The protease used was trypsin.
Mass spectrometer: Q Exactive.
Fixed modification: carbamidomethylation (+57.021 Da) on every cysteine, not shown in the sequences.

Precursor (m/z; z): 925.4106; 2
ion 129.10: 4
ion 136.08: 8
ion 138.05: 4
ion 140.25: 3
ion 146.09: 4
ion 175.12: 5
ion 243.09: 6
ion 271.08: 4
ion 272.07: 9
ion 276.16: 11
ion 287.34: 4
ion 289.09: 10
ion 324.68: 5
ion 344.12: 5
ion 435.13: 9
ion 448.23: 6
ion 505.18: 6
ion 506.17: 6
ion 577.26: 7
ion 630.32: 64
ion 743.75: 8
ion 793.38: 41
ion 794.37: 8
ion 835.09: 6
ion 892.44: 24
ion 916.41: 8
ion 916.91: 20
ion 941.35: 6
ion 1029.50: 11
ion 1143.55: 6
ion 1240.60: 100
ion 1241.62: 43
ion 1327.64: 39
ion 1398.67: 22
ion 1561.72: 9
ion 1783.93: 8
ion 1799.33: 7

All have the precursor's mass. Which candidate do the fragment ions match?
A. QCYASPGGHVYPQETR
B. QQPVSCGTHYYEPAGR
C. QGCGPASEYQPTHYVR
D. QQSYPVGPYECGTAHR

Candidate A.

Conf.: 90%
Ion assignments: 175.12 (y1) | 276.16 (y2) | 630.32 (y5) | 793.38 (y6) | 892.44 (y7) | 1029.50 (y8) | 1143.55 (y10) | 1240.60 (y11) | 1327.64 (y12) | 1398.67 (y13) | 1561.72 (y14) | 289.09 (b2) | 271.08 (b2-H2O) | 272.07 (b2-NH3) | 435.13 (b3-NH3) | 505.18 (b4-H2O) | 506.17 (b4-NH3) | 941.35 (b9-NH3) | 916.41 (precursor-H2O++) | 916.91 (precursor-NH3++) | 448.23 (internal PGGHV) | 136.08 (Y immonium)